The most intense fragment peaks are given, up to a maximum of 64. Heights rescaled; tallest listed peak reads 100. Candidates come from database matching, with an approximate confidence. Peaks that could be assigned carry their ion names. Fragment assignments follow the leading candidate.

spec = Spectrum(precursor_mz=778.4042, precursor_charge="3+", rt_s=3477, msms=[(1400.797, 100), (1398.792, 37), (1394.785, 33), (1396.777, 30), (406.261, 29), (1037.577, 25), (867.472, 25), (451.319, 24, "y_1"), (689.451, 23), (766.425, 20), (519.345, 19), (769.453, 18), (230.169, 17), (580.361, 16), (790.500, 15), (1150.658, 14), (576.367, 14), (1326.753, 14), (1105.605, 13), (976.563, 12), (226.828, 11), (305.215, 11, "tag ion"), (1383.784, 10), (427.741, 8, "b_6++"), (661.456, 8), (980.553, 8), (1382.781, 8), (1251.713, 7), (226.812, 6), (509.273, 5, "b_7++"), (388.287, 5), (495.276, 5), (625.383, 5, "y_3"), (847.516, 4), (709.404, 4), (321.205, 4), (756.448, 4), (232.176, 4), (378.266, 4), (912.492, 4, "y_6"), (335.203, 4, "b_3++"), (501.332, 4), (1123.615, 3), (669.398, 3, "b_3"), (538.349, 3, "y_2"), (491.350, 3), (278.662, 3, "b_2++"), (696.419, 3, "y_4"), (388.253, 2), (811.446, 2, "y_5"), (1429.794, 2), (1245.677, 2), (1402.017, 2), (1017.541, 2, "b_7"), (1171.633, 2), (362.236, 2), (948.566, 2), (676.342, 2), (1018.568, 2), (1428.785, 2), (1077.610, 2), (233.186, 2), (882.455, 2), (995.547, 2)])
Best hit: (tmtpro)-HNIAGGYFADATDASSK(tmtpro)
P(correct): 90%
Runners-up: none close
Elemental formula: C90[13C]14H159N23[15N]4O33
Calculated mass: 2332.1945 Da
Bond coverage: 10 of 16
Protein match: Fibrinogen C-terminal domain-containing protein (Bd2581, Q6MK33)
Order taken from the database: H1-N2, A4-G6, F8-A11
Likely interfering peptide: (tmtpro)-TLGLTGEEK(tmtpro), 2+, precursor 778.46. Ions: b_2 519.345, b_3 576.367, y_2 580.361, b_4 689.451, y_3 709.404, y_4 766.425, b_5 790.500, b_6 847.516, y_5 867.472, b_7 976.563, y_6 980.553, y_7 1037.577, b_8 1105.605, y_8 1150.658

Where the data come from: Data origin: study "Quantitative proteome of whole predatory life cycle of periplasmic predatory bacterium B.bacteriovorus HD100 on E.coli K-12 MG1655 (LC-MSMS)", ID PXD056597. The origin of the sample is Bdellovibrio bacteriovorus HD100. The protein sample was treated with trypsin for digestion. For these measurements the instrument was Orbitrap Fusion Lumos.